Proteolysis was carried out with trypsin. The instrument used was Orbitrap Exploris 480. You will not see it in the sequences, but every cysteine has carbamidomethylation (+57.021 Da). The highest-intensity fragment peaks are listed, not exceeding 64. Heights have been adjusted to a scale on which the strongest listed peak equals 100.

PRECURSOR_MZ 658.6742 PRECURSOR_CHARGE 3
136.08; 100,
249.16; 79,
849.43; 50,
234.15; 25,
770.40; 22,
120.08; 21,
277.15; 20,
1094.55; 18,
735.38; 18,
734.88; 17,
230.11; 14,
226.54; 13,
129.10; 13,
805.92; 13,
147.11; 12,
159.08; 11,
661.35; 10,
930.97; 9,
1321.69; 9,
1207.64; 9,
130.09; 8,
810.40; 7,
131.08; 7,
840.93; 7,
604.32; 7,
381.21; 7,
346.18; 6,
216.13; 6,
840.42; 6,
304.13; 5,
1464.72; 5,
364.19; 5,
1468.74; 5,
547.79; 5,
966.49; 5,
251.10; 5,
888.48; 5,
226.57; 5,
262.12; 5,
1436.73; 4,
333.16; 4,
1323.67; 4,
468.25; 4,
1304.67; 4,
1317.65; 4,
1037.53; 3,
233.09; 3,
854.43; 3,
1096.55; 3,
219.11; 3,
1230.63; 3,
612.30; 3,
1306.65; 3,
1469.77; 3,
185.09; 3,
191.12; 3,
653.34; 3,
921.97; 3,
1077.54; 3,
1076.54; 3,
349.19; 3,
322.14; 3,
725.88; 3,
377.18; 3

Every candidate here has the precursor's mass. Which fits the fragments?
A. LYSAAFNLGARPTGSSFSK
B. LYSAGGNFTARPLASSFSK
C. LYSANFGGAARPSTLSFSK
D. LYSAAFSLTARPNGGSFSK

A, i.e. LYSAAFNLGARPTGSSFSK.

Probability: 99%
Peaks accounted for:
y1: 147.11
y2: 234.15
y3: 381.21
y4: 468.25
y6: 612.30
y8: 810.40
y9: 966.49
y10: 1037.53
y11: 1094.55
y11(2+): 547.79
y12: 1207.64
y12(2+): 604.32
y13: 1321.69
y13(2+): 661.35
y14: 1468.74
y14(2+): 734.88
y15(2+): 770.40
y16(2+): 805.92
y17(2+): 849.43
y18(2+): 930.97
b2: 277.15
b3: 364.19
b6: 653.34
y1-18: 129.10
y1-17: 130.09
y2-18: 216.13
y11-18: 1076.54
y11-17: 1077.54
y13-17: 1304.67
y14-18(2+): 725.88
y17-18(2+): 840.42
y17-17(2+): 840.93
y18-18(2+): 921.97
b3-18: 346.18
a2: 249.16
internal-SA-28: 131.08
internal-SA: 159.08
internal-AF-28: 191.12
internal-AF: 219.11
internal-SAA: 230.11
internal-YS-18: 233.09
internal-YS: 251.10
internal-FN: 262.12
internal-YSA-18: 304.13
internal-YSA: 322.14
internal-AFN: 333.16
internal-SAAF: 377.18
imm F: 120.08
imm Y: 136.08
y14(2+) iso1: 735.38